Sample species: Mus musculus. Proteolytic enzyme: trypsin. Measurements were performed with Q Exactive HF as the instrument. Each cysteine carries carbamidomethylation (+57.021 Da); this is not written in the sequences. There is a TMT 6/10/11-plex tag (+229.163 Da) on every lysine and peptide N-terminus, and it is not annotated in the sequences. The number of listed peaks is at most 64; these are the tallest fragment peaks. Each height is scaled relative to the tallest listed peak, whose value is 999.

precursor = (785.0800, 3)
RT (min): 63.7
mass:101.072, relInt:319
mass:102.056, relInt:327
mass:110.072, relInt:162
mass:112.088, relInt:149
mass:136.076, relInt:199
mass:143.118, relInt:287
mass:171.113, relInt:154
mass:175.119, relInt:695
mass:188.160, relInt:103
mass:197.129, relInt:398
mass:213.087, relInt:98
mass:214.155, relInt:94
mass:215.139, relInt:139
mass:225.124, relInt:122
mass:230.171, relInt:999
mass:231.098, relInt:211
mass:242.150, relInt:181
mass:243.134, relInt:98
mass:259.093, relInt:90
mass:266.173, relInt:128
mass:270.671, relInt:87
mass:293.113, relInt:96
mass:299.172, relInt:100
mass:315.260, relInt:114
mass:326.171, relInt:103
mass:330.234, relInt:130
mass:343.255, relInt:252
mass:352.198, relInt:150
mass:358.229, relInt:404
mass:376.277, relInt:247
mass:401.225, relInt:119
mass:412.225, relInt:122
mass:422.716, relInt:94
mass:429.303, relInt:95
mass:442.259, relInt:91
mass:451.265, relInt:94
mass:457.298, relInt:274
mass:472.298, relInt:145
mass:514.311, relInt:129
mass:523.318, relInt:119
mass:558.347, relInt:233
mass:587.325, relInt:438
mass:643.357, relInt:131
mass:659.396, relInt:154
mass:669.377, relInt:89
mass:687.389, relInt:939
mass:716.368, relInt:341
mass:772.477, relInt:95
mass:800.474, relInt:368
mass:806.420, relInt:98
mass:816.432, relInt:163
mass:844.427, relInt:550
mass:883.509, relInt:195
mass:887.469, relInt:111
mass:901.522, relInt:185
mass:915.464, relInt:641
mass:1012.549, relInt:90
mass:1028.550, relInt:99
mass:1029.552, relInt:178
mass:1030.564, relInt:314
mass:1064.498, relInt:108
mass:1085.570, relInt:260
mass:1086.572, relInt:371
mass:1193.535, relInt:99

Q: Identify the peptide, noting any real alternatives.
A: QVTEITEIEEEYEISRR (99%)

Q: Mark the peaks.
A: imm(Q) 101.072 | imm(E) 102.056 | imm(R-NH3) 112.088 | imm(Y) 136.076 | y1 175.119 | intact tag 230.171 | y4²⁺ 266.173 | a1 330.234 | b1 358.229 | y3-NH3 401.225 | y6²⁺ 412.225 | a2 429.303 | b2 457.298 | y4-NH3 514.311 | b3 558.347 | y5-NH3 643.357 | a4 659.396 | b4-H2O 669.377 | b4 687.389 | a5 772.477 | b5 800.474 | y6-NH3 806.420 | b6-H2O 883.509 | b6 901.522 | b7-H2O 1012.549 | b7 1030.564 | y8-NH3 1064.498